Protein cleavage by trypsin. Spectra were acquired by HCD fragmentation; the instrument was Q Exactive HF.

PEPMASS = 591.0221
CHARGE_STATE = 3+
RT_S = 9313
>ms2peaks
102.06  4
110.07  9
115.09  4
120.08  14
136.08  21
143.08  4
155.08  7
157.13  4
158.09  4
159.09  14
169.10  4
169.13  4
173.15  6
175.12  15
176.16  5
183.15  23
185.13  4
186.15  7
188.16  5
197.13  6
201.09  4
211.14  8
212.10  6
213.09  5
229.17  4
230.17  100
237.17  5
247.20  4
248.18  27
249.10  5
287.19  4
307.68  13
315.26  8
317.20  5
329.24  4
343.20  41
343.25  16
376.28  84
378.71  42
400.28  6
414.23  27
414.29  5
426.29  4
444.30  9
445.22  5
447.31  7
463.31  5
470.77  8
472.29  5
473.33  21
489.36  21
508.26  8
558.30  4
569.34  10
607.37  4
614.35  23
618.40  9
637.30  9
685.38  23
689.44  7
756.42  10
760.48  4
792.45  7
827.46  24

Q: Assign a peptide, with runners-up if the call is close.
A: {"[TMT6plex]-AGAAGGAAAIAAAELK[TMT6plex]": "99%"}

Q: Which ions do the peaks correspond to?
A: immonium E (102.06), intact tag (230.17), y1 (376.28), y2 (489.36), b6 (614.35), y3 (618.40), b7 (685.38), y4 (689.44), b8 (756.42), y5 (760.48), b9 (827.46)